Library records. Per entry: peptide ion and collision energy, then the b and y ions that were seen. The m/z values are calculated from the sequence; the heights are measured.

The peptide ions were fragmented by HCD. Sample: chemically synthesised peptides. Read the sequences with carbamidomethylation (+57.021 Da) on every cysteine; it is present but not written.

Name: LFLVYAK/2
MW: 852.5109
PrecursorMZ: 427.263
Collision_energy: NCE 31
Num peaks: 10
147.113 33 y1
218.150 56 y2
261.160 62 b2
297.186 1 y5 2+
370.721 1 y6 2+
374.244 3 b3
381.213 100 y3
480.282 45 y4
593.366 95 y5
740.434 44 y6

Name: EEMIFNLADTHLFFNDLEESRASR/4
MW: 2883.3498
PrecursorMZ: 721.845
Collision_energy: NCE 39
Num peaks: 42
175.119 25 y1
259.092 100 b2
262.151 5 y2
288.664 15 y5 2+
333.188 12 y3
353.186 10 y6 2+
390.133 20 b3
417.707 3 y7 2+
474.249 59 y8 2+
489.289 3 y4
503.217 2 b4
531.762 5 y9 2+
574.285 13 y14 3+
576.321 11 y5
588.784 10 y10 2+
607.967 6 y15 3+
646.310 6 y16 3+
662.318 30 y11 2+
669.989 8 y17 3+
705.364 10 y6
707.684 6 y18 3+
735.852 77 y12 2+
745.698 4 y19 3+
764.328 2 b6
781.371 2 b13 2+
792.394 72 y13 2+
794.721 2 y20 3+
834.406 3 y7
860.924 30 y14 2+
877.412 2 b7
911.448 38 y15 2+
947.490 19 y8
968.961 27 y16 2+
1004.480 36 y17 2+
1061.022 10 y18 2+
1062.517 7 y9
1118.043 8 y19 2+
1176.560 3 y10
1191.577 4 y20 2+
1323.629 3 y11
1470.697 4 y12
1583.781 1 y13

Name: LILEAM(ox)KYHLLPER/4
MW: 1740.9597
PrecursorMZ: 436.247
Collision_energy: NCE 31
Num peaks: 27
175.119 33 y1
201.111 5 y3 2+
227.175 33 b2
257.653 1 y4 2+
304.162 2 y2
340.259 2 b3
382.724 7 y6 2+
401.214 100 y3
425.229 5 y10 3+
464.256 6 y7 2+
468.243 4 y11 3+
505.938 31 y12 3+
514.298 42 y4
528.303 15 y8 2+
543.632 6 y13 3+
558.299 9 b9 2+
601.821 13 y9 2+
614.842 1 b10 2+
627.382 31 y5
637.340 61 y10 2+
701.861 51 y11 2+
758.403 15 y12 2+
764.441 24 y6
927.505 15 y7
978.533 2 b8
1055.600 5 y8
1115.592 2 b9

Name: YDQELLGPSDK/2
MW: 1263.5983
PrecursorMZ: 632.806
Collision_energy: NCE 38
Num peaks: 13
147.113 35 y1
262.140 14 y2
279.098 15 b2
349.172 9 y3
407.156 13 b3
446.225 42 y4
503.246 100 y5
536.199 3 b4
616.330 36 y6
729.414 22 y7
858.457 12 y8
986.515 5 y9
1101.542 8 y10

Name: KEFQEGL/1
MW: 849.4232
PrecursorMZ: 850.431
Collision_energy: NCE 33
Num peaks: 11
132.102 36 y1
189.123 75 y2
258.145 59 b2
318.166 41 y3
405.213 69 b3
446.225 52 y4
533.272 67 b4
593.293 41 y5
662.314 100 b5
719.336 32 b6
722.336 7 y6

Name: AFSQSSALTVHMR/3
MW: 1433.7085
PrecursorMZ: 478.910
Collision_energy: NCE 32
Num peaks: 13
175.119 59 y1
219.113 42 b2
222.113 16 y3 2+
306.159 38 y2
443.218 54 y3
501.263 23 y9 2+
542.287 52 y4
608.809 27 y11 2+
643.334 92 y5
756.419 52 y6
827.456 45 y7
914.488 47 y8
1001.520 100 y9

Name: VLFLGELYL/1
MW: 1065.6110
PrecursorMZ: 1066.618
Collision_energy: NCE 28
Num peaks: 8
213.160 31 b2
295.165 12 y2
360.228 70 b3
473.312 15 b4
530.334 10 b5
659.376 100 b6
772.460 40 b7
935.524 44 b8

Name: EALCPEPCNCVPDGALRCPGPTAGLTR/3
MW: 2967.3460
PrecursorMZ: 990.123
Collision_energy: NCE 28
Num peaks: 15
175.119 19 y1
201.087 37 b2
314.171 30 b3
474.202 15 b4
713.883 51 y14 2+
771.396 9 y15 2+
819.923 62 y16 2+
869.457 27 y17 2+
1006.494 17 y19 2+
1086.509 12 y20 2+
1135.035 86 y21 2+
1199.557 10 y22 2+
1248.083 100 y23 2+
1328.098 13 y24 2+
1426.758 18 y14

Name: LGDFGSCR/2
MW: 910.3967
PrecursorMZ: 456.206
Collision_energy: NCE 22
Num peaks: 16
171.113 38 b2
175.119 3 y1
286.140 54 b3
313.639 5 y5 2+
335.150 4 y2
371.153 10 y6 2+
399.664 3 y7 2+
422.182 16 y3
433.208 12 b4
479.203 100 y4
490.230 4 b5
577.262 1 b6
626.271 55 y5
737.292 1 b7
741.298 67 y6
798.320 95 y7

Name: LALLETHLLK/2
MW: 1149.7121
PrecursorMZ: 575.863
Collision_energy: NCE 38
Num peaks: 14
147.113 62 y1
185.128 100 b2
260.197 24 y2
298.213 24 b3
373.281 14 y3
427.261 12 y7 2+
510.340 14 y4
611.388 31 y5
740.430 47 y6
778.446 17 b7
853.514 56 y7
891.530 8 b8
966.598 23 y8
1037.635 16 y9